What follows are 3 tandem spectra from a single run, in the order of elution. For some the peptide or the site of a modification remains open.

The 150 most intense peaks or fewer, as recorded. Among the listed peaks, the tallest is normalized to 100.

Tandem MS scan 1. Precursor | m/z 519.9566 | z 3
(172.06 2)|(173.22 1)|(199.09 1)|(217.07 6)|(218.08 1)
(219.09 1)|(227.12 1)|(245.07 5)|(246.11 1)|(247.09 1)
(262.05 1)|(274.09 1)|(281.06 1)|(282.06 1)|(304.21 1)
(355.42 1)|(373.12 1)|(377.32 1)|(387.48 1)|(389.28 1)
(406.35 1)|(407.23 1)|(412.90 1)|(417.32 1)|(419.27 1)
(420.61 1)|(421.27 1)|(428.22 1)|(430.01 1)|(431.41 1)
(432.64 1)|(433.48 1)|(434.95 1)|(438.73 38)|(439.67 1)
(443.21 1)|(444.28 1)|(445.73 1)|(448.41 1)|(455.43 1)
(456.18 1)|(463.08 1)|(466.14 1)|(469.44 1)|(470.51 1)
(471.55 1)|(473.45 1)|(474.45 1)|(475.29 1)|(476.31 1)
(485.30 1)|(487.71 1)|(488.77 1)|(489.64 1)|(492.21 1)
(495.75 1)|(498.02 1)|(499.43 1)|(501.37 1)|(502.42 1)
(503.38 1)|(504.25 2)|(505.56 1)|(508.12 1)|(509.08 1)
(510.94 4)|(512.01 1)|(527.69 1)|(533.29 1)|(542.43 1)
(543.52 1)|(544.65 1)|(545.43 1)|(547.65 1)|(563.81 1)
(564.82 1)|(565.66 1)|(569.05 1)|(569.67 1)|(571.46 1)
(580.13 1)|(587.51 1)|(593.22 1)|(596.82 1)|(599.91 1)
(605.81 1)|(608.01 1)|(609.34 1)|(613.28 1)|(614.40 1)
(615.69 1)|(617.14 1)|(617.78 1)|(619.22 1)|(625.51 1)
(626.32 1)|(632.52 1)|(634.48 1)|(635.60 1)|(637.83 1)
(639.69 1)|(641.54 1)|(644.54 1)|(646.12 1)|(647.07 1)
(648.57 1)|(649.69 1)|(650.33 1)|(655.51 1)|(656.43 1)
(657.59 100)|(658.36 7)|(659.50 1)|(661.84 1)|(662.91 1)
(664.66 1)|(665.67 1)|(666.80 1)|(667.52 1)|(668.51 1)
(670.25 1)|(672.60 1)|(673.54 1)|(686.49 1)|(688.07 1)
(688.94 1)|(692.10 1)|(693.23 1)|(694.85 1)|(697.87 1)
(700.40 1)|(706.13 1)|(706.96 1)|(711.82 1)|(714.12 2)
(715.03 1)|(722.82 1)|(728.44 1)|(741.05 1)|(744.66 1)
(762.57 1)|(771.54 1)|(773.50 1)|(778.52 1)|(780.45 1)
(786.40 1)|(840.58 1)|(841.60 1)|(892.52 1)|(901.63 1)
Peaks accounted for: y12^2+ at 657.59, y12^3+ at 438.73, y13^2+ at 714.12, b2 at 245.07, a2 at 217.07
Interpretation: MIPEADKTELGIIK
Est. probability: 60%

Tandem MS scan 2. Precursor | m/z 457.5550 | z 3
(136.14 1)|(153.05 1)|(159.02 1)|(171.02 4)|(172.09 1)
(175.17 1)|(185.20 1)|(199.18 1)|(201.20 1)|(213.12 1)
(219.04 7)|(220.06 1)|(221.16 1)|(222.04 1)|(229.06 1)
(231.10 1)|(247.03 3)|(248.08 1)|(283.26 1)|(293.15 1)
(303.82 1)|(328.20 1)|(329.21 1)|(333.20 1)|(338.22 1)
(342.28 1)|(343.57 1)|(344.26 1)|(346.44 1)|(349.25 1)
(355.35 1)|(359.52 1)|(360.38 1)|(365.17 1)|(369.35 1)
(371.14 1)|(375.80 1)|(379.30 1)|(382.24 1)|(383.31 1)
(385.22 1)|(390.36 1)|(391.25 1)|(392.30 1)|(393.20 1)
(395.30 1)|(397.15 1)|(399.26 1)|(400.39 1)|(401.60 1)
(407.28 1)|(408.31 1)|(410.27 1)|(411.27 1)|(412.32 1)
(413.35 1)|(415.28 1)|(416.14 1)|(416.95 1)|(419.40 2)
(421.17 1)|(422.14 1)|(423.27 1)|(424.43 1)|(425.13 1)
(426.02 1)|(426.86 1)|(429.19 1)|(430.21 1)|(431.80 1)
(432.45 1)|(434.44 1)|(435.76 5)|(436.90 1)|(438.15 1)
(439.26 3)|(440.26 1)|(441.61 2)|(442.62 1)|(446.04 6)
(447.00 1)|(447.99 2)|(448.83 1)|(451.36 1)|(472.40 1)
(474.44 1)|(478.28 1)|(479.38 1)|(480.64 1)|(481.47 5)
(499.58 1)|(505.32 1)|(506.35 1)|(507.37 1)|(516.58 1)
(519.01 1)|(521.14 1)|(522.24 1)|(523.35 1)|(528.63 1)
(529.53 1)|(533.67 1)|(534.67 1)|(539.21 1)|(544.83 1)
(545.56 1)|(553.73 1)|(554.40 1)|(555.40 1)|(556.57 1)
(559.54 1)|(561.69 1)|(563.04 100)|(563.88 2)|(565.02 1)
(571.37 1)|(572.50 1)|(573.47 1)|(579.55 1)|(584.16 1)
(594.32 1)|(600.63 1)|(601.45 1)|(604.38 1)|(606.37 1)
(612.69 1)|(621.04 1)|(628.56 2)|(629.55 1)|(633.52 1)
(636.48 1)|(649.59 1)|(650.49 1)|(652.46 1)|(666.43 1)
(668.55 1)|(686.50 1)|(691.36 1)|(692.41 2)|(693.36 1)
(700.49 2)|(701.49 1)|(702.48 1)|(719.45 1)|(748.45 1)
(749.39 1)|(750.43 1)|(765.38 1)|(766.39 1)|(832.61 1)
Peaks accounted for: y8^2+ at 481.47, y9^2+ at 563.04, b2 at 247.03, a2 at 219.04
Interpretation: DMYEIIKESDK
Est. probability: 90%
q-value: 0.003 | Residues the ladder does not order: D1-M2, E4-K11

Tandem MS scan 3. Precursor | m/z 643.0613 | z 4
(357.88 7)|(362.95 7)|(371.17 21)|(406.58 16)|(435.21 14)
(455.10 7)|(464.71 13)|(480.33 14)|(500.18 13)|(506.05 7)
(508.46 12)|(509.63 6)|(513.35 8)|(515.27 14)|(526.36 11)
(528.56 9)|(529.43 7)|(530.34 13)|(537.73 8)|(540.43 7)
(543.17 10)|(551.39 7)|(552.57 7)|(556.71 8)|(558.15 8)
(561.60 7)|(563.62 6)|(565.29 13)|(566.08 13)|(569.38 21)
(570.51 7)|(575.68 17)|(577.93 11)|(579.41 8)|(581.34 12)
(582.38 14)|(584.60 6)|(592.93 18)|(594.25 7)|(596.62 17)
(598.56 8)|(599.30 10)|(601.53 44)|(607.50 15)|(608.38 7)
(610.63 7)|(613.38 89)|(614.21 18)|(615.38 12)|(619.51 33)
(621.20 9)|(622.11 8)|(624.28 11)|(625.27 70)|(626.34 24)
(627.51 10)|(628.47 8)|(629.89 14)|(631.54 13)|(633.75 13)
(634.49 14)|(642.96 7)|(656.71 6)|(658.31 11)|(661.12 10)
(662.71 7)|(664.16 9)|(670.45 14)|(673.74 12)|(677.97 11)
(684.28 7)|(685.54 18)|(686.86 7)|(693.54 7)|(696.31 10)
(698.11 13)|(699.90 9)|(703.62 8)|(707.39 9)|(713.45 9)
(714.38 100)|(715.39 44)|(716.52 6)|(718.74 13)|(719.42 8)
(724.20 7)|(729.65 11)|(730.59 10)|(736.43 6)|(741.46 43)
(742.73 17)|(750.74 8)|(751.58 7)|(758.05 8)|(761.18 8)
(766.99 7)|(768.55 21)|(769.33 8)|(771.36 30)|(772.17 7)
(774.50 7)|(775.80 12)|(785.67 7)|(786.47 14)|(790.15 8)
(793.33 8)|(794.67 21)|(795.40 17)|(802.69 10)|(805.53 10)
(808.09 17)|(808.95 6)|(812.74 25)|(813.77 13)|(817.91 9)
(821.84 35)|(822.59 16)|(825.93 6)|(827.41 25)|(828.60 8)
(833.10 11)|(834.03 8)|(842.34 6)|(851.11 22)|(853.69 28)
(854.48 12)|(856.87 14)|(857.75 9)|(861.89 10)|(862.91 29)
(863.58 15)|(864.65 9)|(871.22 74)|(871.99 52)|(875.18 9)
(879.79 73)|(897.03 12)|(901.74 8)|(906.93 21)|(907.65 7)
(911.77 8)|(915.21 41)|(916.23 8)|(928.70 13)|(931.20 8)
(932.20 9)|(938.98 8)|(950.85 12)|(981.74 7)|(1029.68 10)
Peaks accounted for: y4 at 480.33, y5 at 551.39, y6 at 714.38, y7 at 827.41, y9 at 1029.68, y12^2+ at 729.65, y13^2+ at 786.47, y14^2+ at 851.11, y15^2+ at 879.79, y16^2+ at 915.21, b5 at 599.30, b6 at 670.45, b7 at 741.46, b12^2+ at 613.38, b13^2+ at 677.97, b15^2+ at 821.84, b17^2+ or y8 at 928.70, y6 iso1 at 715.39, y7 iso1 at 828.60
Interpretation: NNLQEAAAGENLEWTTLYADFAK
Est. probability: 99%
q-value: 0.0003 | Residues the ladder does not order: N1-E5, D20-K23

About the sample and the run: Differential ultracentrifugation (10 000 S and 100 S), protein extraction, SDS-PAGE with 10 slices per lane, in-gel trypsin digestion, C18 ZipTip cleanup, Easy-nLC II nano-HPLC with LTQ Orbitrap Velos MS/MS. Sample details: run type: fraction series; organism: Methanosaeta and Candidatus Velamenicoccus archaeovorus (enrichment culture); material: cells; medium: methanogenic medium with limonene as carbon source; extract: 10 000 S pellet (10kS cells); fraction: gel slice 10. Proteins were proteolysed with trypsin. Acquired on LTQ Orbitrap Velos with CID. Expect fragment mass errors of up to 0.5 m/z.